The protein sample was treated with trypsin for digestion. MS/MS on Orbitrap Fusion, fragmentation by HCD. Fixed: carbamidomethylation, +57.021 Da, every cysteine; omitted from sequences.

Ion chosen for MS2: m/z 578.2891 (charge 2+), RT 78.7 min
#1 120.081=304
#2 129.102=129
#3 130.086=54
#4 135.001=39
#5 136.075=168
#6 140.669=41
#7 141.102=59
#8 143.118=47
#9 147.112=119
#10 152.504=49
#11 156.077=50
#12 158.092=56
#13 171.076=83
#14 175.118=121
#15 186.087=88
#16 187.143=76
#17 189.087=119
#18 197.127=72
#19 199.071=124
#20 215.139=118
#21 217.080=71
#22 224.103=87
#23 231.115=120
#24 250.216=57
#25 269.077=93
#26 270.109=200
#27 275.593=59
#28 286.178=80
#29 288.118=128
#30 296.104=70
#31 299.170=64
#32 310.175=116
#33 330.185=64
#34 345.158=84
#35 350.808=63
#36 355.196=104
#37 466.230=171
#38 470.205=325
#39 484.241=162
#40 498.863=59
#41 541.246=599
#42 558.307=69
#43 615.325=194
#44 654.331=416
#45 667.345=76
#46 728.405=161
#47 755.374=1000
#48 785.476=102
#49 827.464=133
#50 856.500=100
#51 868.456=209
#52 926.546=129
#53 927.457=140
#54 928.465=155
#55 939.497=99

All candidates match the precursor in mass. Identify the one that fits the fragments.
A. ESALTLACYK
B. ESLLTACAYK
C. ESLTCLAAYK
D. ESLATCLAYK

Answer: A

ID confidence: firm, 99%
Fragment ions: 147.112 -> y1, 310.175 -> y2, 470.205 -> y3, 541.246 -> y4, 654.331 -> y5, 755.374 -> y6, 868.456 -> y7, 939.497 -> y8, 217.080 -> b2, 288.118 -> b3, 615.325 -> b6, 129.102 -> y1-H2O, 130.086 -> y1-NH3, 199.071 -> b2-H2O, 270.109 -> b3-H2O, 484.241 -> b5-H2O, 189.087 -> a2, 187.143 -> internal LT-CO, 197.127 -> internal LT-H2O, 215.139 -> internal LT, 286.178 -> internal ALT, 345.158 -> internal LAC, 136.075 -> Y immonium